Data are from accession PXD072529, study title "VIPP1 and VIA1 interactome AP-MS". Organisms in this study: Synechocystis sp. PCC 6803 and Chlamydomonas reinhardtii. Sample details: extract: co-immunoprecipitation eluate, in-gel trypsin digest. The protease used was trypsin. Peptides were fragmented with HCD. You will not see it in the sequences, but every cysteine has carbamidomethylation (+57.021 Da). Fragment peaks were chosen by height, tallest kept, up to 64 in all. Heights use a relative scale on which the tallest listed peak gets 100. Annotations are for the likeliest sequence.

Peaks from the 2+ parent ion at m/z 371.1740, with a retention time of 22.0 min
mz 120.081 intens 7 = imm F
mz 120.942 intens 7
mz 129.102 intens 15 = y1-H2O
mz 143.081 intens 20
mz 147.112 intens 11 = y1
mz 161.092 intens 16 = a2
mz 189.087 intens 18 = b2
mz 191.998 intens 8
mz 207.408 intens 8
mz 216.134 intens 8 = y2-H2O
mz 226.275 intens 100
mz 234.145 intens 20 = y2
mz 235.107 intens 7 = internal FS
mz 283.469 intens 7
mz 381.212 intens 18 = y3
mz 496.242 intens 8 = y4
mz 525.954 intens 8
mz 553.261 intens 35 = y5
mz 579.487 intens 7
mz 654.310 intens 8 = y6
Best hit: STGDFSK (confidence 99%)
Modifications: none | Chemical formula: C31H48N8O13 | Calculated monoisotopic mass: 740.3341 Da | Precursor error: -0.9 ppm | Explained intensity: 51% | Cleavages seen: 6 of 6 | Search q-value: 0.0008 | From protein: FAD-binding domain-containing protein (CHLRE_16g690431v5, A8JAG1) | Location: 385-391 | Neutral mass: 740.333 Da | Stretches of unproven order: none